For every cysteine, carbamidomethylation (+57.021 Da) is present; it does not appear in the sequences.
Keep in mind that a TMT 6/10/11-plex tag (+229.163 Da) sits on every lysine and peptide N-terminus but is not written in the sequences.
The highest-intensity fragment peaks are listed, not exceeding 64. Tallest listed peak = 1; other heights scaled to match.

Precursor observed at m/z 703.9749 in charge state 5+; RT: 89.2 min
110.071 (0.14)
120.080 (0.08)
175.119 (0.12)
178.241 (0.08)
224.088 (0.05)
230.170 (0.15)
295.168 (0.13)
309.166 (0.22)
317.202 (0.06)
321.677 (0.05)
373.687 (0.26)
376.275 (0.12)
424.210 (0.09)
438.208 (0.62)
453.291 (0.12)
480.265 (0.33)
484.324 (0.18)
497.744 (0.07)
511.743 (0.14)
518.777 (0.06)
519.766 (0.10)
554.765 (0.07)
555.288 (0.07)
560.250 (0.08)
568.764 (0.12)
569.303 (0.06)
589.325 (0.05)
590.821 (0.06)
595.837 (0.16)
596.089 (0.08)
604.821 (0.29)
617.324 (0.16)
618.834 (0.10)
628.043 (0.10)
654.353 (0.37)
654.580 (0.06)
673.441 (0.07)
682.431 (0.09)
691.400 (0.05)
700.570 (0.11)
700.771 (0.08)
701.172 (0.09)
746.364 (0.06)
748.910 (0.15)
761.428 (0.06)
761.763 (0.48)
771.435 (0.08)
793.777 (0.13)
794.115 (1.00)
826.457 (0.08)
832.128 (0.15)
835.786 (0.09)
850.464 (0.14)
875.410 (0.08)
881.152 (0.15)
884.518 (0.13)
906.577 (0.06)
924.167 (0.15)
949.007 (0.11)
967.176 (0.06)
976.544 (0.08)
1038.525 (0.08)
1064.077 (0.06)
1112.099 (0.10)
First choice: SYHEEFNPPKEPMKDDITGEPLVR (confidence 0.99)
Formula: C149[13C]12H250N35[15N]3O47S
Monoisotopic mass: 3514.8375 Da
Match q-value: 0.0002
Observed mass: 3514.838 Da
Explained peaks:
ion	m/z
y_1	175.119
y_4	484.324
y_7	771.435
y_8	884.518
y_13^2	850.464
y_16^3	761.763
y_17^3	794.115
y_18^3	832.128
y_19^3	881.152
y_20^3	924.167
y_21^3	967.176
b_1	317.202
b_2	480.265
b_3	617.324
b_3^2	309.166
b_4	746.364
b_4^2	373.687
b_5	875.410
b_5^2	438.208
b_6^2	511.743
b_7^2	568.764
b_7-NH3^2	560.250
a_3	589.325
precursor-NH3^5	700.570
immonium H	110.071
immonium F	120.080
intact tag	230.170
precursor-NH3^5+i	700.771

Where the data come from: This one is from Felis catus. Experimental condition: material: kidney medulla. Digestion was done with trypsin. Recorded on Orbitrap Fusion Lumos.